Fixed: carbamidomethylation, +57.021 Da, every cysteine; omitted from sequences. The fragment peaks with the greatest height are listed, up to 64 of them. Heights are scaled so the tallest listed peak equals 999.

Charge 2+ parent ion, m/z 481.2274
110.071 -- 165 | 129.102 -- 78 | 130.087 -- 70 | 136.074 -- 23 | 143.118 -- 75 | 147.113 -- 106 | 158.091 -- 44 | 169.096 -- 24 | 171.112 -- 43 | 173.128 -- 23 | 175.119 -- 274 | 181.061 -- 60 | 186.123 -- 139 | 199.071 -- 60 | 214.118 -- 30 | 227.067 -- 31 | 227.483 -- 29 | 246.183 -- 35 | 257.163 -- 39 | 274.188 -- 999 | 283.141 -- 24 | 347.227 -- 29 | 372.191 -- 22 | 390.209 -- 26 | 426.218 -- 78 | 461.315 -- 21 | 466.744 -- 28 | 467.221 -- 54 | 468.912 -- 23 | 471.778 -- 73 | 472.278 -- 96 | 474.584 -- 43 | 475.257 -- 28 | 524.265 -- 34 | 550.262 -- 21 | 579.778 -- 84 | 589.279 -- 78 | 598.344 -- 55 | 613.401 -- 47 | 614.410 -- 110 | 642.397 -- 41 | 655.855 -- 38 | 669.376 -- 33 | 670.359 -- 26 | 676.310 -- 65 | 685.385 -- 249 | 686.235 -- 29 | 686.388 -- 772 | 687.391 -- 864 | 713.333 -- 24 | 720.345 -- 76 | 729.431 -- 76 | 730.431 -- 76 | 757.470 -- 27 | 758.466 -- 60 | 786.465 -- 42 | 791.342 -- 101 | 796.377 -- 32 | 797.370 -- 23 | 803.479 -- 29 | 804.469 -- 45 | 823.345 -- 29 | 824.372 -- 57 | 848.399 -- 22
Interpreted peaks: 175.119 = y1 +R, 426.218 = y4 +GGH, 589.279 = y5 +Y, 676.310 = y6 +S, 791.342 = y7 +D, 171.112 = b2 +GL, 158.091 = y1-NH3, 143.118 = a2, 110.071 = immonium H, 136.074 = immonium Y
Matches:
1. GLDSYGGHR 0.99
Formula: C40H60N14O14 | Monoisotopic mass: 960.4413 Da | Bond coverage: 5 of 8 | Protein: Plakophilin-3 (PKP3, Q08DQ0) | Location: 296-304 | Protein's organism: Bos taurus | Measured neutral mass: 960.440 Da | Stretches of unproven order: G1-L2, G6-H8

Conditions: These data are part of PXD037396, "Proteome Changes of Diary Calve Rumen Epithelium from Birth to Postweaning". Sampled organism(s): Bos taurus. Digestion of the proteins employed trypsin. Instrument used: Q Exactive HF. Fragmentation used: HCD.